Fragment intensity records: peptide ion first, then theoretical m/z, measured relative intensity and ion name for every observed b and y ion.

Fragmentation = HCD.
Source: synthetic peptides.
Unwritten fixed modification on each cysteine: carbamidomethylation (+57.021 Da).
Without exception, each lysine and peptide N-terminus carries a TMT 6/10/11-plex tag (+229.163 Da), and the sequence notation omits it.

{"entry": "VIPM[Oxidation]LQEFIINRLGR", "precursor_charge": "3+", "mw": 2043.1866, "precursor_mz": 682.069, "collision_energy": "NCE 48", "mz": [173.1159, 175.1190, 232.1404, 251.1664, 308.1879, 329.2386, 345.2245, 364.7299, 421.2720, 442.3227, 494.8062, 501.3256, 539.3754, 559.3275, 615.3685, 679.8988, 686.4108, 728.4526, 841.5366, 988.6050, 1117.6477], "ab": [1, 24, 8, 1, 1, 79, 11, 2, 2, 100, 9, 1, 5, 1, 3, 3, 10, 3, 1, 2, 1], "ann": ["y3^2+", "y1", "y2", "y4^2+", "y5^2+", "b1", "y3", "y6^2+", "y7^2+", "b2", "y8^2+", "y4", "b3", "y9^2+", "y5", "y11^2+", "b4", "y6", "y7", "y8", "y9"]}

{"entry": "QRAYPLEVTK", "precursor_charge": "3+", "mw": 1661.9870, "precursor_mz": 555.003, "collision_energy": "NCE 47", "mz": [257.6686, 293.1871, 358.2288, 374.7188, 376.2757, 423.2452, 477.3234, 479.7872, 514.3299, 544.3085, 576.3918, 585.3670, 593.8427, 644.3666, 705.4344, 748.4304, 818.5185, 915.5712, 958.5671, 1087.6097], "ab": [60, 17, 26, 25, 76, 50, 100, 29, 18, 46, 40, 11, 5, 4, 35, 17, 12, 11, 6, 19], "ann": ["b2^2+", "b3^2+", "b1", "b4^2+", "y1", "b5^2+", "y2", "b6^2+", "b2", "b7^2+", "y3", "b3", "b8^2+", "b9^2+", "y4", "b4", "y5", "y6", "b6", "b7"]}

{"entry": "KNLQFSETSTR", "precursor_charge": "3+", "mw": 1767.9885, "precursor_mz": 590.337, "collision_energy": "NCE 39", "mz": [175.1190, 276.1666, 294.2177, 351.2392, 363.1987, 407.7812, 464.2463, 471.8105, 545.3447, 587.4281, 588.8607, 593.2889, 653.3820, 680.3210, 701.4710, 703.9058, 747.4219, 797.9457, 814.5551, 827.3893, 942.6136, 955.4479, 1068.5320, 1182.5750], "ab": [72, 10, 16, 61, 8, 59, 43, 100, 41, 6, 46, 12, 49, 35, 8, 21, 8, 17, 4, 39, 5, 18, 5, 9], "ann": ["y1", "y2", "b1^2+", "b2^2+", "y3", "b3^2+", "y4", "b4^2+", "b5^2+", "b1", "b6^2+", "y5", "b7^2+", "y6", "b2", "b8^2+", "b9^2+", "b10^2+", "b3", "y7", "b4", "y8", "y9", "y10"]}